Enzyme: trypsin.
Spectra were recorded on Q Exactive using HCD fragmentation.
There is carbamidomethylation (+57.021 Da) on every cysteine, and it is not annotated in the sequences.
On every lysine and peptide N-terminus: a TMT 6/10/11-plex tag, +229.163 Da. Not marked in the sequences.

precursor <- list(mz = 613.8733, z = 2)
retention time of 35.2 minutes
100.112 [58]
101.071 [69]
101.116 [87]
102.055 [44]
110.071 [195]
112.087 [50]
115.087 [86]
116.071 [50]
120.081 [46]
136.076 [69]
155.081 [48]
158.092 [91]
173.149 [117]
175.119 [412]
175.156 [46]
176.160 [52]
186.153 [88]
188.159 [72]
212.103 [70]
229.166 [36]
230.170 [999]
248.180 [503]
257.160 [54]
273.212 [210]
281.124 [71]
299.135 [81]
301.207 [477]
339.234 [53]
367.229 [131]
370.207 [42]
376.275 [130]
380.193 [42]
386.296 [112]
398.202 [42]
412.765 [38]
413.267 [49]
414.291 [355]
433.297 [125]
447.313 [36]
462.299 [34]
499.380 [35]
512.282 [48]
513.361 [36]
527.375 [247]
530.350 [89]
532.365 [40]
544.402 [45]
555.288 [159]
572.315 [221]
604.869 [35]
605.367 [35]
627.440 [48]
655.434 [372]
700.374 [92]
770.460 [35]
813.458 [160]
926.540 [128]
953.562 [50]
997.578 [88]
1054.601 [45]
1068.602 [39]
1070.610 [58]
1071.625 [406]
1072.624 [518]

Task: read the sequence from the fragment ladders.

Precursor (2+) at m/z 613.8733: neutral mass 1225.732 Da.

y-ion ladder, read starting at the C-terminus, from H2O plus a proton (19.018):
y1 175.119: +156.101 = R
y 572.315: +397.196 = a stretch of undetermined residues
y 700.374: +128.059 = Q
y 813.458: +113.084 = L/I
y 926.540: +113.082 = L/I
MH+ - last y ion: 300.20 = A with the terminal +229.16

b ladder, read from the N-terminal end, beginning with a proton (1.007):
b1 301.207: +300.200 = A with the terminal +229.16
b2 414.291: +113.084 = L/I
b3 527.375: +113.084 = L/I
b4 655.434: +128.059 = Q
b 953.562: +298.128 = a stretch of undetermined residues
Remaining mass between the last b ion and MH+ - H2O: 255.17 = a gap (could be R + V, in either order)

The complement of y 175.119 lies 99.07 from b 953.562: V

So far the sequence reads ALLQ{298.128}VR, with masses in place of the unread parts. L stands for leucine or isoleucine, which have the same mass.

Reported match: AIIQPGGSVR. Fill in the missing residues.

- PGGS: calculated 298.128, observed 298.128
Whole peptide: calculated 1225.735 Da, measured 1225.732.

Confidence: near certain
Fragment ions: Imm-Q at 101.071; Imm-R-NH3 at 112.087; y1-NH3 at 158.092; y1 at 175.119; internal PGG at 212.103; cleaved tag at 230.170; y2-NH3 at 257.160; a1 at 273.212; internal PGGS at 299.135; b1 at 301.207; a2 at 386.296; internal PGGSV at 398.202; b2 at 414.291; a3 at 499.380; b3 at 527.375; y6-NH3 at 555.288; y6 at 572.315; p-H2O++ at 604.869; p-NH3++ at 605.367; a4 at 627.440; b4 at 655.434; y7 at 700.374; y8 at 813.458; y9 at 926.540; b8 at 953.562